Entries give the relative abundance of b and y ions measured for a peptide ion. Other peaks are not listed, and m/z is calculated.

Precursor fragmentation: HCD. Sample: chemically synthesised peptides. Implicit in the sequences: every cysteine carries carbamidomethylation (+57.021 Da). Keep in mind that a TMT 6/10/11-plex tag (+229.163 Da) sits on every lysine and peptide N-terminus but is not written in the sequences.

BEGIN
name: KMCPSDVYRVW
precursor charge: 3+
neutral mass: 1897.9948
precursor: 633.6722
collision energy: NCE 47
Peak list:
1. 205.097: 16 [y1]
2. 294.218: 25 [b1++]
3. 304.166: 5 [y2]
4. 359.738: 12 [b2++]
5. 439.753: 21 [b3++]
6. 460.267: 4 [y3]
7. 511.259: 3 [y8++]
8. 531.796: 9 [b5++]
9. 587.428: 13 [b1]
10. 589.309: 100 [b6++]
11. 623.330: 4 [y4]
12. 638.843: 3 [b7++]
13. 718.469: 2 [b2]
14. 720.375: 4 [b8++]
15. 722.398: 30 [y5]
16. 837.425: 4 [y6]
17. 878.499: 2 [b3]
18. 924.457: 3 [y7]
19. 1021.510: 11 [y8]
20. 1177.611: 4 [b6]
21. 1181.541: 2 [y9]
22. 1312.581: 2 [y10]
END

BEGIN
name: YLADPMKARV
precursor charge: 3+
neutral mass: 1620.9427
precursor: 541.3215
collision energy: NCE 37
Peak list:
1. 393.234: 6 [b1]
2. 417.265: 4 [y5++]
3. 465.791: 100 [y6++]
4. 506.318: 4 [b2]
5. 577.355: 4 [b3]
6. 615.366: 1 [y9++]
7. 639.370: 1 [b7++]
8. 692.382: 45 [b4]
END

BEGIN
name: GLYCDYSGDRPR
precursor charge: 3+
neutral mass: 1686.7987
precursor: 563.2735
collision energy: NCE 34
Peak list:
1. 175.119: 16 [y1]
2. 214.640: 59 [y3++]
3. 272.172: 14 [y2]
4. 287.192: 3 [b1]
5. 300.664: 3 [y5++]
6. 344.180: 5 [y6++]
7. 400.276: 20 [b2]
8. 425.712: 100 [y7++]
9. 428.273: 7 [y3]
10. 483.225: 3 [y8++]
11. 600.321: 4 [y5]
12. 644.772: 3 [y10++]
13. 687.353: 8 [y6]
14. 708.824: 7 [b10++]
15. 723.370: 5 [b4]
16. 757.351: 7 [b11++]
17. 838.397: 57 [b5]
18. 850.417: 3 [y7]
19. 965.444: 2 [y8]
20. 1001.460: 3 [b6]
21. 1260.540: 12 [b9]
END

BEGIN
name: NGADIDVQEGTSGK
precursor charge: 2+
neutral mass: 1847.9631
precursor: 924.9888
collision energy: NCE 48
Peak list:
1. 344.213: 58 [b1]
2. 376.276: 19 [y1]
3. 401.235: 42 [b2]
4. 433.297: 20 [y2]
5. 472.272: 24 [b3]
6. 520.329: 15 [y3]
7. 587.299: 100 [b4]
8. 621.377: 4 [y4]
9. 678.398: 10 [y5]
10. 700.383: 6 [b5]
11. 807.441: 4 [y6]
12. 815.410: 50 [b6]
13. 914.478: 4 [b7]
14. 935.500: 2 [y7]
15. 1034.568: 2 [y8]
16. 1042.537: 2 [b8]
END

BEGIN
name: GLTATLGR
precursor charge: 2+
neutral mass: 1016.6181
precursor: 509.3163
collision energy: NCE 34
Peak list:
1. 175.119: 80 [y1]
2. 232.140: 9 [y2]
3. 287.192: 18 [b1]
4. 345.224: 7 [y3]
5. 400.276: 23 [b2]
6. 446.272: 7 [y4]
7. 501.323: 30 [b3]
8. 517.309: 15 [y5]
9. 572.361: 50 [b4]
10. 618.357: 29 [y6]
11. 673.408: 100 [b5]
12. 731.441: 12 [y7]
13. 786.492: 34 [b6]
14. 843.514: 39 [b7]
END